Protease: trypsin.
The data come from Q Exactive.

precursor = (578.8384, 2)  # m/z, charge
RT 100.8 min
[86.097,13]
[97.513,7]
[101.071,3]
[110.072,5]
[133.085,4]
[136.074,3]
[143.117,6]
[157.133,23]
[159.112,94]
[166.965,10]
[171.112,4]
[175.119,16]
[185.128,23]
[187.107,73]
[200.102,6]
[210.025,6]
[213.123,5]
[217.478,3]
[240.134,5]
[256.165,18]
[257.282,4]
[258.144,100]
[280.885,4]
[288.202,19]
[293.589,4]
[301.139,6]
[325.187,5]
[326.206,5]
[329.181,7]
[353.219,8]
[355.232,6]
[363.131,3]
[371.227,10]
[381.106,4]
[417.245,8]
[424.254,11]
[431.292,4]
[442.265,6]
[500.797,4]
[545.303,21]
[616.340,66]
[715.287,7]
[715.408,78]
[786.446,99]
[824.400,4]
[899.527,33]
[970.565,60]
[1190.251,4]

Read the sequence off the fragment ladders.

The precursor sits at m/z 578.8384 with charge 2+, so the neutral mass is 1155.662 Da.

We read the y series from the C-terminus, starting from water plus a proton (19.018):
y1 175.119: +156.101 = R
y2 288.202: +113.083 = L/I
y3 417.245: +129.043 = E
y4 545.303: +128.058 = Q
y5 616.340: +71.037 = A
y6 715.408: +99.068 = V
y7 786.446: +71.038 = A
y8 899.527: +113.081 = L/I
y9 970.565: +71.038 = A
Difference between MH+ and the last y ion: 186.10 = possibly S + V

Series: b; read from: N-terminus; start: a proton (1.007):
b2 187.107: +186.100 = possibly S + V
b3 258.144: +71.037 = A
b4 371.227: +113.083 = L/I
b5 442.265: +71.038 = A

What the steps support is [186.100]ALAVAQELR; they leave the rest open. Read L as L or I.

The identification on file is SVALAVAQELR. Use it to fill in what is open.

- SV: calculated 186.100, observed 186.100
Calculated mass 1155.661 Da; observed 1155.662 Da.

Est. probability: 0.99
Ion assignments:
175.119,y1+
288.202,y2+
417.245,y3+
545.303,y4+
616.340,y5+
715.408,y6+
786.446,y7+
899.527,y8+
970.565,y9+
187.107,b2+
258.144,b3+
371.227,b4+
442.265,b5+
240.134,b3-H2O+
353.219,b4-H2O+
424.254,b5-H2O+
159.112,a2+
143.117,int(VA-CO)
157.133,int(AL-CO)
171.112,int(VA)
185.128,int(AL)
200.102,int(AQ)
256.165,int(ALA)
355.232,int(VALA)
86.097,immonium L/I
101.071,immonium Q